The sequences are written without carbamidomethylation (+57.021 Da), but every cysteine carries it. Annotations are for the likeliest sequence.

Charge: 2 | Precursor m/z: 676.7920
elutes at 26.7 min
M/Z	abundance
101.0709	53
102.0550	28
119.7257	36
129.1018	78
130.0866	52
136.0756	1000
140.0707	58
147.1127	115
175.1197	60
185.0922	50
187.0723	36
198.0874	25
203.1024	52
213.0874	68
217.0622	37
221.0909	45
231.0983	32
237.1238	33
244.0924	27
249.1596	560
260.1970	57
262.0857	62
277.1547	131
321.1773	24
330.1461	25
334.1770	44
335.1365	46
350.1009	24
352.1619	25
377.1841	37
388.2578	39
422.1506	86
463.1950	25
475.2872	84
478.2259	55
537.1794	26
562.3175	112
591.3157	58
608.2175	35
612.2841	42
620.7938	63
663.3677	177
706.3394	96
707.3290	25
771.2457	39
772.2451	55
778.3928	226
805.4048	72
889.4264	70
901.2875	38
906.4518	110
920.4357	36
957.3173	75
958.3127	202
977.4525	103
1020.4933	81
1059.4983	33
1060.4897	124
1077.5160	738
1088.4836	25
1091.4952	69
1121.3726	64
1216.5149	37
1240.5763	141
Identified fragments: 175.1197 is y1+ +R, 377.1841 is y3+ +SD, 478.2259 is y4+ +T, 591.3157 is y5+ +L, 706.3394 is y6+ +D, 805.4048 is y7+ +V, 920.4357 is y8+ +D, 977.4525 is y9+ +G, 1091.4952 is y10+ +N, 262.0857 is b2+ +M[Oxidation]N, 198.0874 is b2-CH4SO+
Peptide candidates: {"M[Oxidation]NNGDVDLTSDR": "90%"}
PTMs: oxidation on M1
Chemical formula: C51H85N17O24S
Monoisotopic mass: 1351.5674 Da
Precursor mass error: +1.5 ppm
Explained intensity: 11%
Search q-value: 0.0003
Taxon: Homo sapiens
Observed mass: 1351.569 Da
Residues whose order the peaks leave open: M1-N2, S10-D11
Probably mixed in: IYGNQDTSSQLK (2+), giving 147.1127 is y1+, 260.1970 is y2+, 277.1547 is b2+, 334.1770 is b3+, 388.2578 is y3+, 475.2872 is y4+, 562.3175 is y5+, 663.3677 is y6+, 778.3928 is y7+, 906.4518 is y8+, 1020.4933 is y9+, 1077.5160 is y10+, 1240.5763 is y11+

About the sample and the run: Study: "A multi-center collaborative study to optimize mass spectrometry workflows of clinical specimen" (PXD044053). Sample source (organism): Homo sapiens. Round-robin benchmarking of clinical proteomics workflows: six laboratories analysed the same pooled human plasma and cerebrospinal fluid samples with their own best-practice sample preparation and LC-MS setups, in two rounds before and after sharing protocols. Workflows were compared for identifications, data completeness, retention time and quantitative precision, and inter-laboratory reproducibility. Enzymatic digestion was performed using trypsin. MS2 fragmentation method: HCD.